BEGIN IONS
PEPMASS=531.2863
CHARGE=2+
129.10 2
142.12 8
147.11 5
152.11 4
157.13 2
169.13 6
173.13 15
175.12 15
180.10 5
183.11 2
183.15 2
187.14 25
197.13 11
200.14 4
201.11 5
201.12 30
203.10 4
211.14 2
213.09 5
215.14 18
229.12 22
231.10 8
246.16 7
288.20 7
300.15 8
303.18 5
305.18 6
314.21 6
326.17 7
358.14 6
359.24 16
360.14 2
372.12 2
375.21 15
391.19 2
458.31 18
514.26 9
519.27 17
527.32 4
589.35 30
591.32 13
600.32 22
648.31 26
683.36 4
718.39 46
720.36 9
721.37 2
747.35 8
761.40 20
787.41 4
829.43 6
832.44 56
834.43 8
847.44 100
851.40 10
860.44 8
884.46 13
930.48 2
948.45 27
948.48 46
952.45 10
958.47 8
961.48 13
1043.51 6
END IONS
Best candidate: LTEEMVIAR (confident, 99%)
Modifications: none
Formula: C45H80N12O15S
Theoretical neutral mass: 1060.5587 Da
Mass error: -0.6 ppm
Bonds covered: 8 of 8
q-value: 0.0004
Order not shown by the fragments: none
Peak identities:
- 175.12: y1
- 246.16: y2
- 359.24: y3
- 458.31: y4
- 589.35: y5
- 718.39: y6
- 847.44: y7
- 948.48: y8
- 215.14: b2
- 829.43: y7-H2O
- 930.48: y8-H2O
- 197.13: b2-H2O
- 326.17: b3-H2O
- 187.14: a2
- 203.10: internal TE-CO
- 213.09: internal TE-H2O
- 231.10: internal TE
- 360.14: internal TEE

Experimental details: Species listed for the study: Spodoptera frugiperda and Trichoplusia ni. Sample details: strain: High Five; material: cells; extract: tryptic peptides, high pH reversed-phase prefractionated; method: MaxQuant Andromeda peak list, HCD FTMS. Digested with trypsin. Fragment peaks have been charge-reduced to 1+ wherever their charge could be determined.